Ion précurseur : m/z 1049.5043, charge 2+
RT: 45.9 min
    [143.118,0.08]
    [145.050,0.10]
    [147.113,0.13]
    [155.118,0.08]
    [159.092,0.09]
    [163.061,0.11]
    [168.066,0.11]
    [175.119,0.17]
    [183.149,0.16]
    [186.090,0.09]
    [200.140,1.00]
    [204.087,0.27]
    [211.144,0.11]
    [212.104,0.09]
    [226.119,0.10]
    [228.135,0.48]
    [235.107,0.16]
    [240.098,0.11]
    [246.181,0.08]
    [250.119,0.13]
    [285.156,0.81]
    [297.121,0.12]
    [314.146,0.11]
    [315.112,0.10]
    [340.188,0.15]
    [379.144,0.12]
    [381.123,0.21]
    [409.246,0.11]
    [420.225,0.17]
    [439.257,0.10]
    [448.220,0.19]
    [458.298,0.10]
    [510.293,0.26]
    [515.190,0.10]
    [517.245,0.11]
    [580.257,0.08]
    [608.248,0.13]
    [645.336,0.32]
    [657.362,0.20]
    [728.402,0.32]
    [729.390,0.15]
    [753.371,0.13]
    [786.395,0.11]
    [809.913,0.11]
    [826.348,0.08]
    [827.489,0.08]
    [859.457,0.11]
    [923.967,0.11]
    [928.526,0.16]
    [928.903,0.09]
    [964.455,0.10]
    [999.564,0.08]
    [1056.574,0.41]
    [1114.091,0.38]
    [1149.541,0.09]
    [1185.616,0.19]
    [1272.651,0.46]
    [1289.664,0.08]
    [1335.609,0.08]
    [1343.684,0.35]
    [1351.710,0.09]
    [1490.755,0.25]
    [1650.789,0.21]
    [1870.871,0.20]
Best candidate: [Carbamidomethyl]-AVGYC[Carbamidomethyl]FASEGATVAFTYVK (70%)
Fragment assignments: 147.113 y1, 246.181 y2, 409.246 y3, 510.293 y4, 657.362 y5, 728.402 y6, 1056.574 y10, 1185.616 y11, 1272.651 y12, 1343.684 y13, 1490.755 y14, 1650.789 y15, 1870.871 y17, 228.135 b2, 285.156 b3, 448.220 b4, 608.248 b5, 200.140 a2, 420.225 a4, 580.257 a5, 379.144 internal C[Carbamidomethyl]FA, 381.123 internal GYC[Carbamidomethyl]

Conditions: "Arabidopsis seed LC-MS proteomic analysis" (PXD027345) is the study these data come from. The sample analysed here came from Arabidopsis thaliana. Sample details: strain: Columbia-0; material: germinating seeds; genotype: wild type; extract: total protein, chloroform/methanol precipitation, tryptic digest. The digestion used trypsin. Fragmentation: HCD; instrument: Q Exactive HF.